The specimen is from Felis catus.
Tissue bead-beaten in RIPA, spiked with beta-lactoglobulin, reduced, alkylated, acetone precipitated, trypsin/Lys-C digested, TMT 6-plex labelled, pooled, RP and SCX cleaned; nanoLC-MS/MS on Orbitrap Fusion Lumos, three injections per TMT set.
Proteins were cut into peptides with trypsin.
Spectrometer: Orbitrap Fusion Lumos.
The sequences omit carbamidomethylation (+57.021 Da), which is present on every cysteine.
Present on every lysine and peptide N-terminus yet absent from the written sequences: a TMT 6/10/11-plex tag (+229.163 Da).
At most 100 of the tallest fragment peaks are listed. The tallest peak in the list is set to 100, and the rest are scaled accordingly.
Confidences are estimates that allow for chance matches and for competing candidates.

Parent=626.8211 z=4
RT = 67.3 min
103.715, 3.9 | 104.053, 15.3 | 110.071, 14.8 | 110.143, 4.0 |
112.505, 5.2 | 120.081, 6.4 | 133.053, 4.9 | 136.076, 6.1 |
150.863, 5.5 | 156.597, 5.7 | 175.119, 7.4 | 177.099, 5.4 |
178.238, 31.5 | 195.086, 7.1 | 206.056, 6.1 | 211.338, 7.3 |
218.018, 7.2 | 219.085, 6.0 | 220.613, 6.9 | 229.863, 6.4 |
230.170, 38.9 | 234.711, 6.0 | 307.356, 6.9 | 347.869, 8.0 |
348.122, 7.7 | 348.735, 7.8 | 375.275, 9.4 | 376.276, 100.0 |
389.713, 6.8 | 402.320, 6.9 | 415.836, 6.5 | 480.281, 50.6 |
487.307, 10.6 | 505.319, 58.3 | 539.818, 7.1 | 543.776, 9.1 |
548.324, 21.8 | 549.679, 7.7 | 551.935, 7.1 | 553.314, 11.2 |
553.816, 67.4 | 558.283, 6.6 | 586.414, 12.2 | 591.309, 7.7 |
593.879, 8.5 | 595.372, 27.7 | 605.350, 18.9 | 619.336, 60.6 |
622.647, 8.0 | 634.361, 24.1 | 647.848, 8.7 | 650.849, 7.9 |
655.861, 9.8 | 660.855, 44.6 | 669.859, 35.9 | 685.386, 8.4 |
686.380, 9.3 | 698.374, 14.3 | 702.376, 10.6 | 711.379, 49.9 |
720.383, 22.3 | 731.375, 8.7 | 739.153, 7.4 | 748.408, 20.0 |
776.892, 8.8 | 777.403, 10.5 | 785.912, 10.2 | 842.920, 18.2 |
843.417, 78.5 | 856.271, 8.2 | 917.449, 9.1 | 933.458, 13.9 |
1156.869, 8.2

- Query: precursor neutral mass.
  2503.255 Da, from (m/z − 1.00728) × 4.

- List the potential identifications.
  1. KQEDFMTTMDANEEK, 0.99

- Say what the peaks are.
  - 104.053: imm M
- 120.081: imm F
- 230.170: whole tag
- 348.122: internal TMD
- 376.276: y1
- 480.281: b4^2
- 487.307: y2-H2O
- 505.319: y2
- 553.816: b5^2
- 619.336: b6^2
- 634.361: y3
- 660.855: b7-H2O^2
- 669.859: b7^2
- 711.379: b8-H2O^2
- 720.383: b8^2
- 731.375: y4-NH3
- 748.408: y4
- 776.892: b9-H2O^2
- 843.417: b10^2
- 917.449: y6-NH3

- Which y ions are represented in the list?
  y1, y2, y3 and y4.

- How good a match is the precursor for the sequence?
  Calculated m/z 626.8209 implies an error of +0.4 ppm.

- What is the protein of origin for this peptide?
  Spectrin beta chain (SPTBN1, A0ABI7VQT8), residues 1210 to 1224.

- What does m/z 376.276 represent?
  m/z 376.276 is y1: the last residue (K), charge 1+.